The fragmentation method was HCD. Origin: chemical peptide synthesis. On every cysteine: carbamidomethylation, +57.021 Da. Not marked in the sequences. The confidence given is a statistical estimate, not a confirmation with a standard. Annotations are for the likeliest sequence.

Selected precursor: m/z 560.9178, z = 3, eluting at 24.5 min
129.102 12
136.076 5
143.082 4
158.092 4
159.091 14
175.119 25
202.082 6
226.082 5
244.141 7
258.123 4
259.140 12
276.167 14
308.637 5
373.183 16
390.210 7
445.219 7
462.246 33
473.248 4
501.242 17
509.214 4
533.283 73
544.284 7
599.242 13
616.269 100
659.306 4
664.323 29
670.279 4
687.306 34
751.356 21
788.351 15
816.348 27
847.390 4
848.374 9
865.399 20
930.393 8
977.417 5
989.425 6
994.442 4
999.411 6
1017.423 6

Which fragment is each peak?
175.12	y1 +R
276.17	y2 +T
462.25	y3 +W
533.28	y4 +A
664.32	y5 +M
751.36	y6 +S
865.40	y7 +N
994.44	y8 +E
244.14	b2 +RS
373.18	b3 +E
501.24	b4 +Q
616.27	b5 +D
308.64	b5++
687.31	b6 +A
816.35	b7 +E
930.39	b8 +N
1017.42	b9 +S
509.21	b9++
158.09	y1-NH3
259.14	y2-NH3
445.22	y3-NH3
847.39	y7-H2O
848.37	y7-NH3
977.42	y8-NH3
599.24	b5-NH3
670.28	b6-NH3
999.41	b9-H2O
473.25	a4
659.31	a6
788.35	a7
989.43	a9
202.08	internal NS
258.12	internal AW
159.09	W immonium

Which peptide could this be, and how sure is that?
1. RSEQDAENSMAWTR 0.99

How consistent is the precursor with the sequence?
Referenced to the computed m/z of 560.9180, the error is -0.4 ppm.

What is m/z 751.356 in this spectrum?
That peak, m/z 751.356, is y6: the last 6 residues (SMAWTR), charge 1+.

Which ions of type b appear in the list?
b2, b3, b4, b5, b6, b7, b8 and b9.